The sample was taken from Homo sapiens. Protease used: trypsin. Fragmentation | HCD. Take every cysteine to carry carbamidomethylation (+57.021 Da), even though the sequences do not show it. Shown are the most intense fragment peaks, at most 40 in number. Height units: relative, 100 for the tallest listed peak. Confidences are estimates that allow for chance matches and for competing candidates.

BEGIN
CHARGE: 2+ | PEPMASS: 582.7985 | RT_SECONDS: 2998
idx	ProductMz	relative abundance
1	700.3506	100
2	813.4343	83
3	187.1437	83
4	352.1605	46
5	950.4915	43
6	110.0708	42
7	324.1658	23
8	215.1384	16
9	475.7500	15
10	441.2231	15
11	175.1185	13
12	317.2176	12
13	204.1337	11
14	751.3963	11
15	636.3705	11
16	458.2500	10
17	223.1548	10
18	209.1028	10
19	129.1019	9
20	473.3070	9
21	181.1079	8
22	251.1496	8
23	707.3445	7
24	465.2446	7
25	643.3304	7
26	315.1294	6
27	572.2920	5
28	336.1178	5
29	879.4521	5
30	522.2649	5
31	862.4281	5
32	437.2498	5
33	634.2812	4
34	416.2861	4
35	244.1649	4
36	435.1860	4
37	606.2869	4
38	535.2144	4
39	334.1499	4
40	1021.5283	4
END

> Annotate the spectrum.
- 175.1185: y1
- 458.2500: y3
- 572.2920: y4
- 643.3304: y5
- 700.3506: y6
- 813.4343: y7
- 950.4915: y8
- 475.7500: y8++
- 1021.5283: y9
- 352.1605: b3
- 465.2446: b4
- 522.2649: b5
- 707.3445: b7
- 441.2231: y3-NH3
- 334.1499: b3-H2O
- 324.1658: a3
- 437.2498: a4
- 181.1079: internal AH-CO
- 209.1028: internal AH
- 223.1548: internal HL-CO
- 251.1496: internal HL
- 110.0708: imm. H

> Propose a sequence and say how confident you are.
(+42.01)-TAHLGANPWR
Probability: 99%

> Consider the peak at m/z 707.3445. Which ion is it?
Assignment for m/z 707.3445: b7, i.e. the first 7 residues (TAHLGAN), charge 1+.